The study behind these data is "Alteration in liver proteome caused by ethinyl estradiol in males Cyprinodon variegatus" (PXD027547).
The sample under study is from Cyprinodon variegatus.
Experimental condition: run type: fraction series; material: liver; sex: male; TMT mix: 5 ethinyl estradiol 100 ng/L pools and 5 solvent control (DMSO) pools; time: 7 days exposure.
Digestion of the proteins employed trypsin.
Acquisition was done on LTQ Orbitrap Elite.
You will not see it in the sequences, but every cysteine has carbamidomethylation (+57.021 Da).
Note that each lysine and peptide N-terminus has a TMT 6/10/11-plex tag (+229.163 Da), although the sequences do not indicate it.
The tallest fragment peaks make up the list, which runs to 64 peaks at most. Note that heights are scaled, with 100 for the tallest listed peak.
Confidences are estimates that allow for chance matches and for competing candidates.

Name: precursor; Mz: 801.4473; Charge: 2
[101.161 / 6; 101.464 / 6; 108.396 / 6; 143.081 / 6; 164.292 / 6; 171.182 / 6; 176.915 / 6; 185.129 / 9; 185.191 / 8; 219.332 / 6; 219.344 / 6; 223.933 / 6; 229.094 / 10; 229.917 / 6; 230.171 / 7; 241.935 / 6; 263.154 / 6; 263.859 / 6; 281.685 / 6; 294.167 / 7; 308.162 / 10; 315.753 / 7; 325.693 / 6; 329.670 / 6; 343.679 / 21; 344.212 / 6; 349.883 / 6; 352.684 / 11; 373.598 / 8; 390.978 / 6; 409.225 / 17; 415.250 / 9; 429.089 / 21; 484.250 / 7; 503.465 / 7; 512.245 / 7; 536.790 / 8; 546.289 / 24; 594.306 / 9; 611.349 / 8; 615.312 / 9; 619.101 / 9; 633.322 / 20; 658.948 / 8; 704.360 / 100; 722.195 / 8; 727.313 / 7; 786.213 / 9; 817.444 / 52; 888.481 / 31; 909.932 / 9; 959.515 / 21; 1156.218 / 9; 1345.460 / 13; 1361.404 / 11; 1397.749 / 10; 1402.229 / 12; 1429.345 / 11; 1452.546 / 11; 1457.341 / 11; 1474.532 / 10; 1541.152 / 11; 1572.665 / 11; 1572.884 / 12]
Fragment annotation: 344.212 = b(1), 415.250 = b(2), 546.289 = b(3), 633.322 = b(4), 704.360 = b(5), 817.444 = b(6), 888.481 = b(7), 959.515 = b(8), 615.312 = b(4)-H2O, 230.171 = whole tag
Candidate: NAMSALAANNLLLG
Est. probability: 99%
Elemental formula: C66[13C]4H121N18[15N]O21S
Precursor error: -0.6 ppm
Intensity explained: 37%
Cleavages seen: 8 of 13
Protein match: Glyoxylate reductase/hydroxypyruvate reductase (A0A3Q2GP95)
Protein's organism: Cyprinodon variegatus
Residues whose order the peaks leave open: N9-G14